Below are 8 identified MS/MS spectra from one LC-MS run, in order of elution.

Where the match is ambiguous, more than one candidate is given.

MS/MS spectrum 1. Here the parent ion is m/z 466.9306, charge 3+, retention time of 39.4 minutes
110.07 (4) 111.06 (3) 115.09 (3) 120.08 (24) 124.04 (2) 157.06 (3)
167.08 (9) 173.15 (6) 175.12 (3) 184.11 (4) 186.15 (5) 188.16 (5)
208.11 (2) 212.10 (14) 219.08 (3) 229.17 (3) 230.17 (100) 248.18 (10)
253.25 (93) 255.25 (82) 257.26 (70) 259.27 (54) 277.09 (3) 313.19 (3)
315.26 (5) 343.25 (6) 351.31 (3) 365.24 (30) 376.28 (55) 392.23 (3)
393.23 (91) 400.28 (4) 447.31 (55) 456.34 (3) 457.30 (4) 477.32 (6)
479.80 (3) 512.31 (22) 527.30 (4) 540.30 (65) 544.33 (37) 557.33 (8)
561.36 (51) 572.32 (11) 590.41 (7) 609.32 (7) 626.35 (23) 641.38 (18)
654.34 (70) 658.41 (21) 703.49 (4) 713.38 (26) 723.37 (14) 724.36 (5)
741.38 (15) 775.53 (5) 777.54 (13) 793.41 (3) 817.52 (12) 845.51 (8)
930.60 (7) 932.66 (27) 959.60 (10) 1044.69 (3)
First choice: (+229.16)-YFNSPNAK(+229.16) (99%)
Chemical formula: C59[13C]8H101N13[15N]2O17
Monoisotopic mass: 1397.7709 Da
Bond coverage: 7 of 7
Neutral mass: 1397.770 Da
Marked peaks:
| m/z | ion |
|---|---|
| 230.17 | whole tag |
| 393.23 | b1 |
| 654.34 | b3 |
| 540.30 | b2 |
| 447.31 | y2 |
| 376.28 | y1 |
| 561.36 | y3 |
| 544.33 | y3-NH3 |
| 365.24 | a1 |
| 713.38 | a4 |
| 120.08 | imm. F |
| 626.35 | a3 |
| 512.31 | a2 |
| 658.41 | y4 |
| 641.38 | y4-NH3 |
| 741.38 | b4 |
| 212.10 | PN internal |
| 723.37 | b4-H2O |
| 184.11 | PN-CO internal |

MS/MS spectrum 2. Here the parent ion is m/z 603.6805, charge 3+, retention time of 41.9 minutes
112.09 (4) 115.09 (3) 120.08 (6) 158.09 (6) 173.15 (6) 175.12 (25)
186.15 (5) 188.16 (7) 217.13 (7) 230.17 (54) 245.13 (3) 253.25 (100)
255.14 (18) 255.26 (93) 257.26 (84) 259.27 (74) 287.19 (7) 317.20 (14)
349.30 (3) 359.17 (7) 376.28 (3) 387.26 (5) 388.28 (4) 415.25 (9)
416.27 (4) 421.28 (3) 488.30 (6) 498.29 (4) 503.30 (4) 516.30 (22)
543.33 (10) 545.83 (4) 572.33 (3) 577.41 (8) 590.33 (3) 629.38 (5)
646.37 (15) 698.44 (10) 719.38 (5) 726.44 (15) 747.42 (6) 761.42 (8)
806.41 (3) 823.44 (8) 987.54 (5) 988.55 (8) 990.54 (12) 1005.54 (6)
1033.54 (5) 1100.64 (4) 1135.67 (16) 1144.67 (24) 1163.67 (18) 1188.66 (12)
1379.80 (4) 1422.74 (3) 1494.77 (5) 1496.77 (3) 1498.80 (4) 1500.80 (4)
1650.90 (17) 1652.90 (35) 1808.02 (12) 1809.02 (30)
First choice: (+229.16)-SVSSESK(+229.16)PFNLR (90%)
Chemical formula: C74[13C]8H135N19[15N]2O24
Monoisotopic mass: 1808.0198 Da
Bond coverage: 9 of 11
Protein: Cupin type-1 domain-containing protein (KIW84_056028, A0A9D4X1R0)
Protein positions: 246-257
Neutral mass: 1808.020 Da
Marked peaks:
| m/z | ion |
|---|---|
| 230.17 | whole tag |
| 1809.02 | p |
| 175.12 | y1 |
| 1163.67 | b7 |
| 1135.67 | a7 |
| 646.37 | y5 |
| 317.20 | b1 |
| 761.42 | b10++ |
| 120.08 | imm. F |
| 158.09 | y1-NH3 |
| 719.38 | b5 |
| 503.30 | b3 |
| 388.28 | a2 |
| 112.09 | imm. R-NH3 |
| 545.83 | y7++ |
| 416.27 | b2 |
| 590.33 | b4 |
| 806.41 | b6 |
| 572.33 | b4-H2O |

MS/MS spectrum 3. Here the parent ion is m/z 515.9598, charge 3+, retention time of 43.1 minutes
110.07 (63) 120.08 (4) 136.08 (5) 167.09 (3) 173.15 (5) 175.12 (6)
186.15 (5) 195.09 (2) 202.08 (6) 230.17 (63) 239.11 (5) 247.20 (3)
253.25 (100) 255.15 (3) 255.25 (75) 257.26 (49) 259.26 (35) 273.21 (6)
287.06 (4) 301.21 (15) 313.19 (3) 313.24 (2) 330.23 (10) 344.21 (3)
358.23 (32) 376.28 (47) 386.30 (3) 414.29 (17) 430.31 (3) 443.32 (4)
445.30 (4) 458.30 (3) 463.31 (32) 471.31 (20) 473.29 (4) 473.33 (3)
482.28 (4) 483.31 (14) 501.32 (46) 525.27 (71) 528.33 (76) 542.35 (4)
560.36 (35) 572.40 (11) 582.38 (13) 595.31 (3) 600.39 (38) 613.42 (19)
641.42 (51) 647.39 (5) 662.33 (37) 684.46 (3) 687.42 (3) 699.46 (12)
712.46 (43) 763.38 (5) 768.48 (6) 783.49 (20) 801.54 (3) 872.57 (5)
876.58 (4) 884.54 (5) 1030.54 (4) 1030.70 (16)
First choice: [+229.1629]-QLGIAATHC[+45.9877]K[+229.1629] (90%)
Protein: Poly [ADP-ribose] polymerase (KIW84_074439, A0A9D4VTX5)
Protein positions: 443-452
Neutral mass: 1544.858 Da
Marked peaks:
| m/z | ion |
|---|---|
| 528.33 | b3 |
| 525.27 | y2 |
| 230.17 | whole tag |
| 110.07 | imm. H |
| 641.42 | b4 |
| 376.28 | y1 |
| 712.46 | b5 |
| 662.33 | y3 |
| 358.23 | b1 |
| 783.49 | b6 |
| 471.31 | b2 |
| 613.42 | a4 |
| 330.23 | a1 |
| 239.11 | TH internal |
| 763.38 | y4 |
| 884.54 | b7 |
| 443.32 | a2 |
| 287.06 | HC[+45.9877] internal |
| 313.19 | GIAA internal |
| 684.46 | a5 |
Likely interfering peptide: (+229.16)-AISVVSNSPSK(+229.16) [z=3] - b2 414.29, y2 463.31, b3 501.32, y3 560.36, b4 600.39, y4 647.39, b5 699.46

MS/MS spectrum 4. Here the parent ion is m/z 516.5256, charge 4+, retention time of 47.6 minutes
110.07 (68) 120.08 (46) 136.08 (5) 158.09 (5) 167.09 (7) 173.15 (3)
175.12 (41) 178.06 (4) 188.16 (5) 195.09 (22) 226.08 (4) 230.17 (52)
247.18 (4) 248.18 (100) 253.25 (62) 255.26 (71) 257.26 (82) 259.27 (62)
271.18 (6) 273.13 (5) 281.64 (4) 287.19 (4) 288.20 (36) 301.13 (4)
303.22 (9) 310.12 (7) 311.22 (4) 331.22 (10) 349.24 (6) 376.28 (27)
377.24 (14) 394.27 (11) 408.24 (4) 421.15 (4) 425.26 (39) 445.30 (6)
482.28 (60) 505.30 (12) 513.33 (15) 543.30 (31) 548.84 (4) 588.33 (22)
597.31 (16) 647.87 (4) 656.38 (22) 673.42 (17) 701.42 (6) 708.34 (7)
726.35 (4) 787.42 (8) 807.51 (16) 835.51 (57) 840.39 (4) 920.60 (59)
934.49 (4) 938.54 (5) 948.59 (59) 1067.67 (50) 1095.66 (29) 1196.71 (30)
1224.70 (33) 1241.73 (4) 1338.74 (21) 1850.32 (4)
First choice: (+229.16)-TPDLMFHYASSAHK(+229.16) (99%)
Chemical formula: C88[13C]8H145N21[15N]2O25S
Monoisotopic mass: 2062.0712 Da
Bond coverage: 7 of 13
Protein: phosphoribosylaminoimidazole carboxylase (KIW84_063914, A0A9D4W8V5)
Protein positions: 505-518
Neutral mass: 2062.073 Da
Marked peaks:
| m/z | ion |
|---|---|
| 110.07 | imm. H |
| 230.17 | whole tag |
| 120.08 | imm. F |
| 543.30 | b3 |
| 376.28 | y1 |
| 656.38 | b4 |
| 513.33 | y2 |
| 331.22 | b1 |
| 303.22 | a1 |
| 787.42 | b5 |
| 136.08 | imm. Y |
| 934.49 | b6 |

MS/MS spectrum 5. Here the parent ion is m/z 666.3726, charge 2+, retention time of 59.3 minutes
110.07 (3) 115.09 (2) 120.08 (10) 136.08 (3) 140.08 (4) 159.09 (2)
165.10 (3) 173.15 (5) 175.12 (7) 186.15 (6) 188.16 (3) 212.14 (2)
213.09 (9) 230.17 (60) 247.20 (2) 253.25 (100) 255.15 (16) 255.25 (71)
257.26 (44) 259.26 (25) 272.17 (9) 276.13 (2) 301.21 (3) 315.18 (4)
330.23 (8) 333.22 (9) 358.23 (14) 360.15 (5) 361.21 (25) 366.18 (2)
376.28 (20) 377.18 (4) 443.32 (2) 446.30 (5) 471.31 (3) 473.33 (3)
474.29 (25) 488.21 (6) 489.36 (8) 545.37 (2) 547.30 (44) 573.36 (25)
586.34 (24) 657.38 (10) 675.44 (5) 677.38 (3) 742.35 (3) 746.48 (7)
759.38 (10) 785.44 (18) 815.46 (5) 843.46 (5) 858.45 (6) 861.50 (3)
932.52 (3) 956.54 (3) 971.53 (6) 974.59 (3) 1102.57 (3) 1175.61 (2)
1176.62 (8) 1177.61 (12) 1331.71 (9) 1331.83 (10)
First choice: (+229.16)-MIVPDFQPR (99%)
Chemical formula: C58[13C]4H99N14[15N]O15S
Monoisotopic mass: 1330.7270 Da
Bond coverage: 7 of 8
Protein: E1 ubiquitin-activating enzyme (KIW84_021777, A0A9D4YDA1)
Protein positions: 851-859
Neutral mass: 1330.731 Da
Marked peaks:
| m/z | ion |
|---|---|
| 230.17 | whole tag |
| 547.30 | y4 |
| 474.29 | b2 |
| 573.36 | b3 |
| 361.21 | b1 |
| 785.44 | b5 |
| 255.15 | y2-NH3 |
| 120.08 | imm. F |
| 759.38 | y6 |
| 272.17 | y2 |
| 333.22 | a1 |
| 175.12 | y1 |
| 971.53 | y8 |
| 488.21 | PDFQ internal |
| 858.45 | y7 |
| 446.30 | a2 |
| 360.15 | PDF internal |
| 932.52 | b6 |
| 742.35 | y6-NH3 |
| 545.37 | a3 |
Likely interfering peptide: (+229.16)-QLDAWLK(+229.16) [z=2] - y1 376.28, b2 471.31, y2 489.36, b3 586.34, b4 657.38, y3 675.44, y4 746.48, b5 843.46, y5 861.50, b6 956.54, y6 974.59

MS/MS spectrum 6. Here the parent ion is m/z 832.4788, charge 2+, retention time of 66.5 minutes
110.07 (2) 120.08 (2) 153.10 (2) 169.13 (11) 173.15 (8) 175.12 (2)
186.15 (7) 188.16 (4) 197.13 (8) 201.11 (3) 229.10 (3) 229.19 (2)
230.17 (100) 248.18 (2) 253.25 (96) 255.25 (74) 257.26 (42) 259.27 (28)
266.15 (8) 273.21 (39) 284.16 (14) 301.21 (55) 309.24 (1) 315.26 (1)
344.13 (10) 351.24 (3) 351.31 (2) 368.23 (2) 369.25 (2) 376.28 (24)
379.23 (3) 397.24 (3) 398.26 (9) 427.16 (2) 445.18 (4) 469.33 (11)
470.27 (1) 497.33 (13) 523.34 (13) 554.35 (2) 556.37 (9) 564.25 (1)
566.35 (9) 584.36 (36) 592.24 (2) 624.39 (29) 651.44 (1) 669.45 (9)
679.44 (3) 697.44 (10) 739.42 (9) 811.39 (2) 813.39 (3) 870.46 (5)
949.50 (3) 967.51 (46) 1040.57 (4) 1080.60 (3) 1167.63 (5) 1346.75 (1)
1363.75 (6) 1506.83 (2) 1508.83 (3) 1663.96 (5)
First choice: (+229.16)-APVSLPMDTFK(+229.16) (99%)
Chemical formula: C71[13C]8H128N14[15N]2O20S
Monoisotopic mass: 1662.9421 Da
Bond coverage: 10 of 10
Protein: Aminoaldehyde dehydrogenase 2, peroxisomal (AMADH2, Q93YB2)
Protein positions: 134-144
Neutral mass: 1662.943 Da
Marked peaks:
| m/z | ion |
|---|---|
| 230.17 | whole tag |
| 301.21 | b1 |
| 967.51 | y6 |
| 273.21 | a1 |
| 584.36 | b4 |
| 624.39 | y3 |
| 376.28 | y1 |
| 284.16 | PVS internal |
| 523.34 | y2 |
| 497.33 | b3 |
| 469.33 | a3 |
| 169.13 | PV-CO internal |
| 697.44 | b5 |
| 344.13 | PMD internal |
| 669.45 | a5 |
| 739.42 | y4 |
| 398.26 | b2 |
| 556.37 | a4 |
| 566.35 | b4-H2O |
| 197.13 | PV internal |
| 266.15 | PVS-H2O internal |
| 1363.75 | y10 |
| 1663.96 | p |
| 1167.63 | y8 |
| 870.46 | y5 |
| 1040.57 | b8 |
| 445.18 | PMDT internal |
| 1080.60 | y7 |
| 201.11 | PM-CO internal |
| 949.50 | y6-H2O |
| 397.24 | PVSL internal |
| 679.44 | b5-H2O |
| 229.10 | PM internal |
| 120.08 | imm. F |
| 592.24 | PMDTF internal |

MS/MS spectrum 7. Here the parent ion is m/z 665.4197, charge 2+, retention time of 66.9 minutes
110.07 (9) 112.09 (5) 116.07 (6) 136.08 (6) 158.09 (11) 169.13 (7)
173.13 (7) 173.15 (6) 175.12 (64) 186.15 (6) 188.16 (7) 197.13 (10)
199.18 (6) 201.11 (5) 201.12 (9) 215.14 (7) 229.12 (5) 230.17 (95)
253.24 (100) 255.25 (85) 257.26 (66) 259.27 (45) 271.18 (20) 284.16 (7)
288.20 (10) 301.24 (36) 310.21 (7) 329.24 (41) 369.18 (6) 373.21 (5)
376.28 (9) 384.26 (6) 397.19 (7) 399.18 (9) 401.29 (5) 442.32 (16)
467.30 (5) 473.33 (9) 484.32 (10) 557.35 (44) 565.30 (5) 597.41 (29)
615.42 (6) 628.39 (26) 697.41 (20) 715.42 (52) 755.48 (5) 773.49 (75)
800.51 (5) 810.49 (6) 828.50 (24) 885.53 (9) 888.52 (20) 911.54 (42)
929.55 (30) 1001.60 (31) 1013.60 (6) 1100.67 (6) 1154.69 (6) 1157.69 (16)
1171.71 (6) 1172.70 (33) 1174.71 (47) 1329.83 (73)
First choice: (+229.16)-VIDASLTLIR (99%)
Chemical formula: C57[13C]4H109N14[15N]O17
Monoisotopic mass: 1328.8230 Da
Bond coverage: 9 of 9
Protein: arginase (KIW84_076429, A0A9D4VY69)
Protein positions: 32-41
Neutral mass: 1328.825 Da
Marked peaks:
| m/z | ion |
|---|---|
| 230.17 | whole tag |
| 773.49 | y7 |
| 1329.83 | p |
| 175.12 | y1 |
| 715.42 | b5 |
| 557.35 | b3 |
| 911.54 | b7-H2O |
| 329.24 | b1 |
| 301.24 | a1 |
| 1001.60 | y9 |
| 929.55 | b7 |
| 597.41 | y5-H2O |
| 628.39 | b4 |
| 828.50 | b6 |
| 888.52 | y8 |
| 271.18 | y2-NH3 |
| 697.41 | b5-H2O |
| 442.32 | b2 |
| 158.09 | y1-NH3 |
| 484.32 | y4-H2O |
| 288.20 | y2 |
| 197.13 | LT-H2O internal |
| 201.12 | SL internal |
| 173.13 | SL-CO internal |
| 215.14 | LT internal |
| 384.26 | y3-NH3 |
| 615.42 | y5 |
| 810.49 | b6-H2O |
| 755.48 | y7-H2O |
| 112.09 | imm. R-NH3 |
| 229.12 | ID internal |
| 373.21 | ASLT internal |
| 401.29 | y3 |
| 800.51 | a6 |

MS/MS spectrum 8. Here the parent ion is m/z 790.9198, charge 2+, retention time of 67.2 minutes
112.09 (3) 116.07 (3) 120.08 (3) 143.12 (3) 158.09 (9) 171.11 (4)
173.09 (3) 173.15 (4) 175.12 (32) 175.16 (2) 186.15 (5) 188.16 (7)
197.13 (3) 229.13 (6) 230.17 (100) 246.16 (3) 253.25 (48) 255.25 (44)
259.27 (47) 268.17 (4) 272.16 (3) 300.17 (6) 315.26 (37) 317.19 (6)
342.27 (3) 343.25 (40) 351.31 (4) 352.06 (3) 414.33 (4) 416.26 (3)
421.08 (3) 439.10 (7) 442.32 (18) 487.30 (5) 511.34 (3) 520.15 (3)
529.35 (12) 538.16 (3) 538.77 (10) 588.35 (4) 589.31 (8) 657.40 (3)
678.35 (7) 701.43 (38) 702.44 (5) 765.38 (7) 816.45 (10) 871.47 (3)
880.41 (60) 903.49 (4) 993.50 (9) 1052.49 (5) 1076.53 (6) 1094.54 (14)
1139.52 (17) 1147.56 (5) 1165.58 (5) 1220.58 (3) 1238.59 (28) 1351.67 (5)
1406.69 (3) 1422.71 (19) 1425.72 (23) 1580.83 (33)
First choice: [+229.1629]-IVSC[+45.9877]SDITAVAAR (90%)
Protein: Peroxidase (KIW84_065152, A0A9D4WDI6)
Protein positions: 129-141
Neutral mass: 1579.825 Da
Marked peaks:
| m/z | ion |
|---|---|
| 230.17 | whole tag |
| 880.41 | b6 |
| 343.25 | b1 |
| 701.43 | y7 |
| 315.26 | a1 |
| 1580.83 | p |
| 175.12 | y1 |
| 1238.59 | y12 |
| 442.32 | b2 |
| 1139.52 | y11 |
| 1094.54 | b8 |
| 529.35 | b3 |
| 816.45 | y8 |
| 158.09 | y1-NH3 |
| 993.50 | b7 |
| 765.38 | b5 |
| 439.10 | SC[+45.9877]SD internal |
| 678.35 | b4 |
| 300.17 | y3-NH3 |
| 229.13 | y2-NH3 |
| 1076.53 | b8-H2O |
| 317.19 | y3 |
| 1165.58 | b9 |
| 1147.56 | b9-H2O |
| 487.30 | y5 |
| 1052.49 | y10 |
| 414.33 | a2 |
| 903.49 | y9 |
| 588.35 | y6 |
| 171.11 | AV internal |
| 112.09 | imm. R-NH3 |
| 246.16 | y2 |
| 416.26 | y4 |
| 1220.58 | y12-H2O |
| 352.06 | C[+45.9877]SD internal |
| 272.16 | TAV internal |
| 143.12 | AV-CO internal |
| 173.09 | TA internal |
| 511.34 | b3-H2O |

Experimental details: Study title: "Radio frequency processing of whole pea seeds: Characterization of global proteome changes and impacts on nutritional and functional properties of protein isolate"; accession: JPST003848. organism=Lathyrus oleraceus subsp. oleraceus. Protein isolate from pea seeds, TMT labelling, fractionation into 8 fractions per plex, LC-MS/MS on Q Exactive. Conditions of this sample: material: seed protein isolate. Cleaved with trypsin. MS instrument: Q Exactive.